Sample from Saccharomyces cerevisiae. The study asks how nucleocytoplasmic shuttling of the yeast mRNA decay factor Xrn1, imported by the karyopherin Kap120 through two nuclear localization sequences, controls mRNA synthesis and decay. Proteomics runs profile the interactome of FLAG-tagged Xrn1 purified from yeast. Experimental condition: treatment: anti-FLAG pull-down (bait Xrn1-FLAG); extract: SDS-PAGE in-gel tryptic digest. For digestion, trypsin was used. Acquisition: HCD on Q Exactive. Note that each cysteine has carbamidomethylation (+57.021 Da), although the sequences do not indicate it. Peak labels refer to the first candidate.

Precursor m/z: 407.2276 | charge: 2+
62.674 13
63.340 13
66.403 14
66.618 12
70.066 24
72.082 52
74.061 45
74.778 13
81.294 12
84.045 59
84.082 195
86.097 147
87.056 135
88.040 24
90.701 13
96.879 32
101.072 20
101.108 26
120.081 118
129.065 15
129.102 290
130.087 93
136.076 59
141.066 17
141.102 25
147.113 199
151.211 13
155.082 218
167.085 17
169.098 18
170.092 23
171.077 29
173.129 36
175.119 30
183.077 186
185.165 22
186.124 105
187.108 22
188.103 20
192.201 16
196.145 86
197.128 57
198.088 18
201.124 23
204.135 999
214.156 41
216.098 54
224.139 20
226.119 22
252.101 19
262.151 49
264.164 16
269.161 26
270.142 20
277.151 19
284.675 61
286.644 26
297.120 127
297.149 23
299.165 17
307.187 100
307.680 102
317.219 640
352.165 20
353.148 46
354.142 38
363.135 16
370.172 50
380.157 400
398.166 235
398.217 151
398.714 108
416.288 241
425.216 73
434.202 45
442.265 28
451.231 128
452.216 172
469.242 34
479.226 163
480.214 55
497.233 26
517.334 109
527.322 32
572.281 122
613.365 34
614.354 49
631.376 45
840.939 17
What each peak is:
| m/z | ion |
|---|---|
| 147.113 | y1+ +K |
| 204.135 | y2+ +G |
| 317.219 | y3+ +L |
| 416.288 | y4+ +V |
| 517.334 | y5+ +T |
| 631.376 | y6+ +N |
| 183.077 | b2+ +[-17.0265]-QA |
| 297.120 | b3+ +N |
| 398.166 | b4+ +T |
| 497.233 | b5+ +V |
| 129.102 | y1-H2O+ |
| 130.087 | y1-NH3+ |
| 186.124 | y2-H2O+ |
| 187.108 | y2-NH3+ |
| 613.365 | y6-H2O+ |
| 614.354 | y6-NH3+ |
| 307.187 | y6-H2O++ |
| 307.680 | y6-NH3++ |
| 380.157 | b4-H2O+ |
| 479.226 | b5-H2O+ |
| 480.214 | b5-NH3+ |
| 84.045 | a1+ |
| 155.082 | a2+ |
| 370.172 | a4+ |
| 469.242 | a5+ |
| 398.217 | p-H2O++ |
| 398.714 | p-NH3++ |
| 173.129 | internal-TV-CO |
| 188.103 | internal-NT-CO |
| 198.088 | internal-NT-H2O |
| 201.124 | internal-TV |
| 216.098 | internal-NT |
| 72.082 | imm V |
| 74.061 | imm T |
| 84.082 | imm K-NH3 |
| 86.097 | imm L/I |
| 87.056 | imm N |
| 101.072 | imm Q |
| 101.108 | imm K |
Proposed sequence: [-17.0265]-QANTVLGK (confidence 99%)
Mods: cyclisation to pyroglutamate on the N-terminus; Molecular formula: C35H60N10O12; Precursor mass error: +1.8 ppm; Backbone bonds with an ion: 6 of 7; Source protein: Deadenylation-dependent mRNA-decapping factor PAT1 (PAT1, P25644); Position in protein: 387-394; Order not shown by the fragments: Q1-A2